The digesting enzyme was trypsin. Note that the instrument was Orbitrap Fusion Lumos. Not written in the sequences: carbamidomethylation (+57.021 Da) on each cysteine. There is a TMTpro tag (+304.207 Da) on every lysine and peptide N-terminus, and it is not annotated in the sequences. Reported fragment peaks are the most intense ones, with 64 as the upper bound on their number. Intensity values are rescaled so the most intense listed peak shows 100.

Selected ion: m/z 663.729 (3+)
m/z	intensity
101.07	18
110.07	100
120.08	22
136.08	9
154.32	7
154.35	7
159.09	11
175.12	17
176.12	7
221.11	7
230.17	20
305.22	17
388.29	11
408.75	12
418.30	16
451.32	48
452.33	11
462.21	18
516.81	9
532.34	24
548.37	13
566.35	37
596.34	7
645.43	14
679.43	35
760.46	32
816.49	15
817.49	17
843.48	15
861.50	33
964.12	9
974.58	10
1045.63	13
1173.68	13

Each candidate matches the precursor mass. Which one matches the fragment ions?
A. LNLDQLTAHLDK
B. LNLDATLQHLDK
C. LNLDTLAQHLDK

LNLDTLAQHLDK, option C. b and y ions matched: 10 for A, 11 for B and 13 for C.

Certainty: 99%
Marked peaks: 451.32 [y1], 566.35 [y2], 679.43 [y3], 816.49 [y4], 408.75 [y4 2+], 418.30 [b1], 532.34 [b2], 645.43 [b3], 760.46 [b4], 861.50 [b5], 974.58 [b6], 1045.63 [b7], 1173.68 [b8], 843.48 [b5-H2O], 101.07 [imm Q], 110.07 [imm H], 305.22 [intact tag]